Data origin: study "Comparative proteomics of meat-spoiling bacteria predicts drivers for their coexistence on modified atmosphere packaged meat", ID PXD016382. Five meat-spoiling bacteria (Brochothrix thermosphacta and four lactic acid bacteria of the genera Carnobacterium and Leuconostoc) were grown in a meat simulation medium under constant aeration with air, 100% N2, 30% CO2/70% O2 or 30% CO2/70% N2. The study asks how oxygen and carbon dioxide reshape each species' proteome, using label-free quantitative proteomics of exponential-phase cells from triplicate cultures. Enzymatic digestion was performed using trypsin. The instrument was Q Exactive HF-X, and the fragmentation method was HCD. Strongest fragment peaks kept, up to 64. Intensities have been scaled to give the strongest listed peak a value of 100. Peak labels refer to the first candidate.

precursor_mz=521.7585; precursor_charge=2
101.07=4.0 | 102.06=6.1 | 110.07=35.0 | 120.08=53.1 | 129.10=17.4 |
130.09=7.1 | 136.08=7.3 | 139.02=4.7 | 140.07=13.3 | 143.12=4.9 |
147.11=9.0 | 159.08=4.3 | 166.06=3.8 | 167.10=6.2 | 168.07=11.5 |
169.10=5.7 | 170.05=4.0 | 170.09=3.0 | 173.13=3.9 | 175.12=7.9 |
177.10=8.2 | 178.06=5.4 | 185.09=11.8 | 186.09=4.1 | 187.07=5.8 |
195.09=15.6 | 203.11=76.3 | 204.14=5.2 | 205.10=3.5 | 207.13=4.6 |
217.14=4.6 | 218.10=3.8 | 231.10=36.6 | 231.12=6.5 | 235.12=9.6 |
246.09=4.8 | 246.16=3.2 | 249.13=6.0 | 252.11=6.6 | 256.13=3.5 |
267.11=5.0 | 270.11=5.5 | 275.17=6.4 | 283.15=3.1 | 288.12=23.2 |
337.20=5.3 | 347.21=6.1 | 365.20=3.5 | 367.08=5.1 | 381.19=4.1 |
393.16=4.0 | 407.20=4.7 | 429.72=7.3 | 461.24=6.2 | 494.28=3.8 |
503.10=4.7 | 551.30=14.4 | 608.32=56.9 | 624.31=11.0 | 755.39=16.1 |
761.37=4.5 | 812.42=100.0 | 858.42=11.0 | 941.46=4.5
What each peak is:
- imm(E), 102.06
- imm(F), 120.08
- int. EG-CO, 159.08
- y1, 175.12
- int. GF-CO, 177.10
- int. EG, 187.07
- a2, 203.11
- int. GF, 205.10
- y2, 246.16
- int. FT, 249.13
- b3-H2O, 270.11
- b3, 288.12
- y3, 347.21
- y4, 494.28
- y5, 551.30
- y6, 608.32
- y7, 755.39
- y8, 812.42
- y9, 941.46
Possible peptides:
- TEGFGGFTAR [secure]
Elemental formula: C46H67N13O15
Mass error: +13.9 ppm
Cleavages seen: 9 of 9
Measured neutral mass: 1041.502 Da
Apparently also in the isolation window: EFIGHGIGPTIHESPAVPHYGEAGK, 5+, precursor 520.87. Ions: y1 147.11, y2 204.14, y3 275.17, y5 461.24, y6 624.31, y7 761.37, y8 858.42